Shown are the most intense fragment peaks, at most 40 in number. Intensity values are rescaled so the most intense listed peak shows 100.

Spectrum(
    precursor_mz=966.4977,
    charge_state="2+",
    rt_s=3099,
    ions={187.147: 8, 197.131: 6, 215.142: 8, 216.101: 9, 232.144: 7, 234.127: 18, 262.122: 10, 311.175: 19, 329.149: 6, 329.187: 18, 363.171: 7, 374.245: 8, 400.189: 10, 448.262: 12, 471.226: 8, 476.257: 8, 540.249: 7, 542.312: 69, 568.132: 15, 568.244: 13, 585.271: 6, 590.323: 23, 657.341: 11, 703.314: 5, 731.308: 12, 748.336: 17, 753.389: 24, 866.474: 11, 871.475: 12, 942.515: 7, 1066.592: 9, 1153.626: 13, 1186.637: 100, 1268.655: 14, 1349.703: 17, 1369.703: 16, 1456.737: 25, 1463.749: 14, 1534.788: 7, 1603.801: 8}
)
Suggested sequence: ITNFSTDSVTLYSENLK 99%
Chemical formula: C85H134N20O31 | Bonds covered: 11 of 16 | Protein: Uncharacterized protein (CNY62_02905, A0A291BW23) | Position in protein: 631-647 | Precursor neutral mass: 1930.981 Da | Order not shown by the fragments: I1-T2, V9-T10, S13-E14, N15-K17
What each peak is:
| m/z | ion |
|---|---|
| 374.245 | y3 |
| 590.323 | y5 |
| 753.389 | y6 |
| 866.474 | y7 |
| 1066.592 | y9 |
| 1153.626 | y10 |
| 1268.655 | y11 |
| 1369.703 | y12 |
| 1456.737 | y13 |
| 1603.801 | y14 |
| 215.142 | b2 |
| 329.187 | b3 |
| 476.257 | b4 |
| 197.131 | b2-H2O |
| 311.175 | b3-H2O |
| 187.147 | a2 |
| 448.262 | a4 |
| 363.171 | int TNF |
Further peaks fit a co-eluting peptide: AGAEAANYPFATIDPNVGR [z=2] - y2 232.144, b4 329.149, b5 400.189, b6 471.226, y5 542.312, b7 585.271, y6 657.341, b8 748.336, y8 871.475, y9 942.515, y11 1186.637, y12 1349.703, y13 1463.749, y14 1534.788

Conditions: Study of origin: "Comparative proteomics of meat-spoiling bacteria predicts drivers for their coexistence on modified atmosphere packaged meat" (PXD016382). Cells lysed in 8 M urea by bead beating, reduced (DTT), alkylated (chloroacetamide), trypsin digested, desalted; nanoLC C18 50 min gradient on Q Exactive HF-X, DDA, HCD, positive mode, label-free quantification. Sample conditions: material: bacterial cells; medium: meat simulation medium; time: exponential growth phase. The protease used was trypsin. Peptides were fragmented with HCD and the spectra were recorded on Q Exactive HF-X.